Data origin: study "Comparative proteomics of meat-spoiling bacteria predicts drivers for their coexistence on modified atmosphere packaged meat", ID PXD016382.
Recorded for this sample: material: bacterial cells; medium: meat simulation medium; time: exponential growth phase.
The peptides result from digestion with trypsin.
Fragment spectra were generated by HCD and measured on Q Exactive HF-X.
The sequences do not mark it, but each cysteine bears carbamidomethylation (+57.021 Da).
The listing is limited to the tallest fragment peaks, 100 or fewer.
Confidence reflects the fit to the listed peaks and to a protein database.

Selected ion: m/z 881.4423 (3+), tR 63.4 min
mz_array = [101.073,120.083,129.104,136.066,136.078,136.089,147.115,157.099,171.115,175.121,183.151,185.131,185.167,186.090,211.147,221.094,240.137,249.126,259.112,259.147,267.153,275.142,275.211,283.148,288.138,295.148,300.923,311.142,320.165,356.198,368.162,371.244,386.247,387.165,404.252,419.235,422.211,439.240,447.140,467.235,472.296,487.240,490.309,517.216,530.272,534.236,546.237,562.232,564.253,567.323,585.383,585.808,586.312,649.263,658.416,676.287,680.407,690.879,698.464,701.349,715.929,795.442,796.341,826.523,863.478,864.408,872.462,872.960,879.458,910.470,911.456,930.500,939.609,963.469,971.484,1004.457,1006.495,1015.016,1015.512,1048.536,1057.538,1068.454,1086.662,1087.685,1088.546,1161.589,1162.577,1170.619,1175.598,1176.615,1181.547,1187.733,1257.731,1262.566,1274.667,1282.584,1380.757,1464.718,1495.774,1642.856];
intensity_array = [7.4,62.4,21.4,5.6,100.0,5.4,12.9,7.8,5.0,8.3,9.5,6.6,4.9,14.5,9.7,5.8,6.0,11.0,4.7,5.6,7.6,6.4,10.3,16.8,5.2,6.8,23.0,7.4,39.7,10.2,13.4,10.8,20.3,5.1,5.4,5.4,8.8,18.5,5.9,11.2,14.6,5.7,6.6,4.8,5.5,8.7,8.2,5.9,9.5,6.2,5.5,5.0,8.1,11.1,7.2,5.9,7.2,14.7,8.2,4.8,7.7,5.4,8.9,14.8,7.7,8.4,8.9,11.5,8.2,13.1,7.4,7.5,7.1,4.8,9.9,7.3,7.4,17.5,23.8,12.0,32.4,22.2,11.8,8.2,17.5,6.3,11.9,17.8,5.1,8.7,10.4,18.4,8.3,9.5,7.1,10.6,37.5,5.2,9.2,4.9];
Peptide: VGYFFSGQNFDPLLFDDLYEKK
Chance of being right: 99%
Modified residues: none
Calculated monoisotopic mass: 2641.2741 Da
Precursor mass error: +11.7 ppm
Intensity explained: 56%
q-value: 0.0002
Taxon: Carnobacterium maltaromaticum
Neutral mass: 2641.305 Da
Ion assignments: immonium Y (136.08), immonium F (120.08), b3 (320.17), y11 (1380.76), y8 (1057.54), y17²⁺ 13C (1015.51), a2 (129.10), y3-H2O (386.25), a4 (439.24), y9 (1170.62), y17²⁺ (1015.02), y18²⁺ (1088.55), internal-YF-CO (283.15), y11²⁺ (690.88), internal-GQ (186.09), internal-GYF (368.16), y7 (910.47), y1 (147.12), b4 (467.24), y2 (275.21), y16²⁺ (971.48), internal-PL (211.15), b11 (1262.57), internal-PL-CO (183.15), y12 (1495.77), b2 (157.10), internal-FF-CO (267.15), immonium Q (101.07), y17-NH3²⁺ (1006.50), internal-YF (311.14), y5 (680.41), internal-FF (295.15), y4 (567.32), internal-GY (221.09), y3 (404.25), y6 (795.44), internal-SGQN (387.17), y9²⁺ (585.81), y13 (1642.86)